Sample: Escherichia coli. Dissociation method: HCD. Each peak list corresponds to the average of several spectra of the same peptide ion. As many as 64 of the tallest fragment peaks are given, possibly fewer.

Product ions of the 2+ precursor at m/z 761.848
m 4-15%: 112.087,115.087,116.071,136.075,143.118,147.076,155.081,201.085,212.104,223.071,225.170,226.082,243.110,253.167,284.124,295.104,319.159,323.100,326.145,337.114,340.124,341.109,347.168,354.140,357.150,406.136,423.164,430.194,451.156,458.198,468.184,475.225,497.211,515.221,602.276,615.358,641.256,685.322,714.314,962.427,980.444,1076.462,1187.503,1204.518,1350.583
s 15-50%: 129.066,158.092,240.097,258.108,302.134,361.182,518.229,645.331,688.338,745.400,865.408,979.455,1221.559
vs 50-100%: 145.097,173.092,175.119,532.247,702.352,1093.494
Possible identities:
#1 TAEQNNYGIGNGD(+14.02)R: 99%
Mods: methylation on D13
Calculated monoisotopic mass: 1521.6808 Da
Intensity explained: 73%
Stretches of unproven order: T1-A2, G12-D13
Fragment ions: 112.087 [immonium R-NH3] | 136.075 [immonium Y] | 145.097 [a2] | 155.081 [b2-H2O] | 158.092 [y1-NH3] | 173.092 [b2] | 175.119 [y1] | 201.085 [int(AE)] | 240.097 [int(EQ-H2O)] | 243.110 [int(QN)] | 258.108 [int(EQ)] | 284.124 [b3-H2O] | 302.134 [b3] | 357.150 [int(QNN)] | 361.182 [y3] | 430.194 [b4] | 458.198 [y4-NH3] | 475.225 [y4] | 515.221 [y5-NH3] | 532.247 [y5] | 602.276 [y11-H2O²⁺] | 641.256 [b6-NH3] | 645.331 [y6] | 685.322 [y7-NH3] | 702.352 [y7] | 865.408 [y8] | 962.427 [y9-NH3] | 979.455 [y9] | 980.444 [y9 M+1] | 1093.494 [y10] | 1221.559 [y11]